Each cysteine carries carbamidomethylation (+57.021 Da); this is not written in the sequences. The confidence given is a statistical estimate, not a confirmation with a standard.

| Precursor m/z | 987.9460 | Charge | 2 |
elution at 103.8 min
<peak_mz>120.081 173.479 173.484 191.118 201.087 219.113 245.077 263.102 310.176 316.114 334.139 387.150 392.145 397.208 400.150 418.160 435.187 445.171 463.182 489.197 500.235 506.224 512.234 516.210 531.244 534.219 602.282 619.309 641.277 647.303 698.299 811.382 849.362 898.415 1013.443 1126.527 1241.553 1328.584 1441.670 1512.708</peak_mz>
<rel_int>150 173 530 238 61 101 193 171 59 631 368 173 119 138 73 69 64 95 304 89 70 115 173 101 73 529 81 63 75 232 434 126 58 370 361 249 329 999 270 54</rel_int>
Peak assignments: [(120.081, "F immonium"), (191.118, "a2"), (201.087, "internal-EA"), (219.113, "b2"), (245.077, "internal-DE"), (263.102, "internal-FD"), (310.176, "y2"), (316.114, "internal-DEA"), (334.139, "b3"), (392.145, "internal-FDE"), (397.208, "y3"), (435.187, "a4"), (445.171, "b4-H2O"), (463.182, "b4"), (506.224, "a5"), (512.234, "y4"), (516.210, "b5-H2O"), (534.219, "b5"), (619.309, "a6"), (641.277, "y5"), (647.303, "b6"), (698.299, "y6"), (811.382, "y7"), (849.362, "b8"), (898.415, "y8"), (1013.443, "y9"), (1126.527, "y10"), (1241.553, "y11"), (1328.584, "y12"), (1441.670, "y13"), (1512.708, "y14")]
Possible peptides:
1. AFDEAISDLDSLGEDSYK (prob. 99%)
Modifications: none
Calculated monoisotopic mass: 1973.8742 Da
Precursor mass error: +1.6 ppm
Intensity explained: 84%
Bonds covered: 15 of 17
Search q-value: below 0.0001
Source protein: 14-3-3-like protein (erb14, Q7X7A7)
Observed mass: 1973.877 Da
Order not shown by the fragments: A1-F2, Y17-K18

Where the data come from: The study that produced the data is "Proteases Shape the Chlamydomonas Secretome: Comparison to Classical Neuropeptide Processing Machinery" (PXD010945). The sample was taken from Chlamydomonas reinhardtii. Cleavage enzyme: trypsin. Setup: Orbitrap Fusion, HCD.